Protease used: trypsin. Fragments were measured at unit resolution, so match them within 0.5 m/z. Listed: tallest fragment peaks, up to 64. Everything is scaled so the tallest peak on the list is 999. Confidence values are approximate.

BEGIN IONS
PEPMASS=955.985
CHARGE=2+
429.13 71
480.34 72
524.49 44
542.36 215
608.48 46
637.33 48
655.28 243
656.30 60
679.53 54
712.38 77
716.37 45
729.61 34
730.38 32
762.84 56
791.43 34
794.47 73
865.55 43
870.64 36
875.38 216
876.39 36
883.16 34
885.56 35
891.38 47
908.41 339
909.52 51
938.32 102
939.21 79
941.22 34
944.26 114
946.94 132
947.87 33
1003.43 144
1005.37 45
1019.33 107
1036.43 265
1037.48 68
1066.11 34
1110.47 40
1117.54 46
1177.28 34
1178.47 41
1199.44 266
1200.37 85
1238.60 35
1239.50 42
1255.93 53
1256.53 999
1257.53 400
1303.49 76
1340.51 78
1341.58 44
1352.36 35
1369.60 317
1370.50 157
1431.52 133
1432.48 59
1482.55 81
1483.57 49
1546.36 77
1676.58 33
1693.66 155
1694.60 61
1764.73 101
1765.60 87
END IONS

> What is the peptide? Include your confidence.
ITDVIIGYQNDAQDFAK
Est. probability: 0.90

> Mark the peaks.
b4+: 429.13
y4+: 480.34
b5+: 542.36
b6-H2O+: 637.33
b6+: 655.28
b6+ isotope: 656.30
b7+: 712.38
y14++: 791.43
y7+: 794.47
b8+: 875.38
b8+ isotope: 876.39
y8-NH3+: 891.38
y8+: 908.41
y8+ isotope: 909.52
precursor-H2O++: 946.94
b9+: 1003.43
y9-NH3+: 1019.33
y9+: 1036.43
y9+ isotope: 1037.48
b10+: 1117.54
y10+: 1199.44
y10+ isotope: 1200.37
y11-NH3+: 1239.50
y11+: 1256.53
y11+ isotope: 1257.53
b12+: 1303.49
y12+: 1369.60
y12+ isotope: 1370.50
b13+: 1431.52
b13+ isotope: 1432.48
y13+: 1482.55
y13+ isotope: 1483.57
b15-NH3+: 1676.58
b15+: 1693.66
b15+ isotope: 1694.60
b16+: 1764.73
b16+ isotope: 1765.60